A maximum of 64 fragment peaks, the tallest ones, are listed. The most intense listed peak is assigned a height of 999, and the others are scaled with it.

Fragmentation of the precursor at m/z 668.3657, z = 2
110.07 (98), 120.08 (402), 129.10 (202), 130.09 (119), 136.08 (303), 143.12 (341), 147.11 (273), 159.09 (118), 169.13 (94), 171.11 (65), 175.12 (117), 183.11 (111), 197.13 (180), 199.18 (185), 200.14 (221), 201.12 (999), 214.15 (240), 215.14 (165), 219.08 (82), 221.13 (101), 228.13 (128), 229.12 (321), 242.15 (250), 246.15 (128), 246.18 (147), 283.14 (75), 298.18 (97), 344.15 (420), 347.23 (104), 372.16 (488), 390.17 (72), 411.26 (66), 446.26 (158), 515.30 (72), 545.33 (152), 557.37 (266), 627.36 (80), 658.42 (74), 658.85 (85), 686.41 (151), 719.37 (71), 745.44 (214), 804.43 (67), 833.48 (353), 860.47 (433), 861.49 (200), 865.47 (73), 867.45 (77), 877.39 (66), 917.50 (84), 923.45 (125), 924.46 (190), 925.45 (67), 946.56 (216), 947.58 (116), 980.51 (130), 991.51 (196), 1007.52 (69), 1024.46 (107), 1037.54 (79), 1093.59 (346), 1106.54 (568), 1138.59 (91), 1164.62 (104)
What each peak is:
| m/z | ion |
|---|---|
| 147.11 | y(1) |
| 246.18 | y(2) |
| 347.23 | y(3) |
| 557.37 | y(5) |
| 686.41 | y(6) |
| 833.48 | y(7) |
| 946.56 | y(8) |
| 1093.59 | y(9) |
| 390.17 | b(3) |
| 129.10 | y(1)-H2O |
| 130.09 | y(1)-NH3 |
| 372.16 | b(3)-H2O |
| 215.14 | a(2) |
| 411.26 | internal PITV |
| 120.08 | imm F |
Peptide call: ELM(ox)LFEPITVK
Certainty: 0.99
Modifications: oxidation on M3; Calculated monoisotopic mass: 1334.7156 Da; Precursor error: +1.0 ppm; Intensity explained: 29%; Backbone bonds with an ion: 8 of 10; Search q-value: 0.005; Precursor neutral mass: 1334.717 Da; Stretches of unproven order: E1-L2, P7-I8
Likely interfering peptide: NLDMDSIVAEVK/2 at m/z 667.34, with b(2) 228.13, y(4) 446.26, y(5) 545.33, y(6) 658.42, y(7) 745.44, y(8) 860.47, y(9) 991.51, y(10) 1106.54

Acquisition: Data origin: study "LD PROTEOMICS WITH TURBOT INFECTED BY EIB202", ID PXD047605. The sample originates from Scophthalmus maximus. Sample conditions: material: liver lipid droplets; time: 48 hours post-injection; treatment: PBS injection (control). Protease used: trypsin. Mass spectrometer Q Exactive HF, fragmentation HCD.